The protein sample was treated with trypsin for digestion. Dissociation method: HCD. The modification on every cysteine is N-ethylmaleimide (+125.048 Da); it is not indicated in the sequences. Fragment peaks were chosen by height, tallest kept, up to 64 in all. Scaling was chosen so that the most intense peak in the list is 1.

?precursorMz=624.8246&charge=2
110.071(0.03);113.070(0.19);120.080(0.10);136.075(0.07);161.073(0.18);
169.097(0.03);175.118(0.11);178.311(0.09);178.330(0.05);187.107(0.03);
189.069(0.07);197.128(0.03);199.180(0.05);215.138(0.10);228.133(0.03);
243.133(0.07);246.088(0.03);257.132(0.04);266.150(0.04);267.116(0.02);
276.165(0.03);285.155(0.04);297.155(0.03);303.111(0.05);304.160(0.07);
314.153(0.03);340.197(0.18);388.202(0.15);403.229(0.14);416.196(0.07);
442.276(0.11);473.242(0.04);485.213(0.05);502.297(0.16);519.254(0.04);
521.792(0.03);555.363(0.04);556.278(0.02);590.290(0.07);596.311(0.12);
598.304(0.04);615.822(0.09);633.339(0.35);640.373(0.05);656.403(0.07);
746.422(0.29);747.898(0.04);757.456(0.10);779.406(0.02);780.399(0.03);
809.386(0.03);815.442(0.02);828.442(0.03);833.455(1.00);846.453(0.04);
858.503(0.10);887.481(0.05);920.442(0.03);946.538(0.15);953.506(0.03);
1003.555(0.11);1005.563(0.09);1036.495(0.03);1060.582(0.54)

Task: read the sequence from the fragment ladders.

The 2+ precursor at m/z 624.8246 corresponds to a neutral mass of 1247.635 Da.

y series, reading in from the C-terminus, initial value water plus a proton (19.018):
y1 175.118: +156.100 = R
y2 304.160: +129.042 = E
y3 403.229: +99.069 = V
y4 502.297: +99.068 = V
y5 633.339: +131.042 = M
y6 746.422: +113.083 = L/I
y7 833.455: +87.033 = S
y8 946.538: +113.083 = L/I
y9 1003.555: +57.017 = G
y10 1060.582: +57.027 = G
Last y ion to MH+: 188.06 = a gap that could be G + M, or S + T

b ions read from the N-terminal end; the starting point is a proton (1.007):
b2 189.069: +188.062 = a gap that could be G + M, or S + T
b3 246.088: +57.019 = G
b4 303.111: +57.023 = G
b5 416.196: +113.085 = L/I

From these steps alone: [188.062]GGLSLMVVER. Each L may be isoleucine.

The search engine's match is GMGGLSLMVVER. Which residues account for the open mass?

188.062 Da is GM, whose residues add up to 188.062.
Peptide mass: 1247.637 Da (calculated).

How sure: confident
Peak labels: 833.455 y7, 1060.582 y10, 633.339 y5, 746.422 y6, 161.073 a2, 502.297 y4, 388.202 a5, 946.538 y8, 403.229 y3, 596.311 y11(2+), 1003.555 y9, 175.118 y1, 615.822 precursor-H2O(2+), 189.069 b2, 416.196 b5, 304.160 y2, 303.111 b4, 485.213 b6-H2O, 598.304 b7-H2O, 228.133 int GGL, 246.088 b3, 521.792 y10-H2O(2+), 815.442 y7-H2O